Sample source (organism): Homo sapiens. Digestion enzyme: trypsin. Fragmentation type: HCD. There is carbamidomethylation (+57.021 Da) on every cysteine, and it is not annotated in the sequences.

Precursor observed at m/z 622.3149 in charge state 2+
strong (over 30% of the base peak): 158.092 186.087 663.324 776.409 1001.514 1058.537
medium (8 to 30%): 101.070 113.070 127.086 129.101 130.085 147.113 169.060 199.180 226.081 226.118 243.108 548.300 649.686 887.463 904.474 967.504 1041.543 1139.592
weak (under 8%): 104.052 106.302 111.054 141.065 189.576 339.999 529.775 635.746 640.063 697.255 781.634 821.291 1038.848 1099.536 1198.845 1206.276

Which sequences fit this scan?
#1 NAGPQIDRNMK: confident, 99%

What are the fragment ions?
101.070 = Q immonium, 104.052 = M immonium, 129.101 = y1-H2O, 130.085 = y1-NH3, 147.113 = y1, 158.092 = a2, 169.060 = b2-NH3, 186.087 = b2, 226.081 = b3-NH3, 226.118 = internal PQ, 243.108 = b3, 529.775 = y9^2, 548.300 = y4, 663.324 = y5, 776.409 = y6, 904.474 = y7, 1001.514 = y8, 1058.537 = y9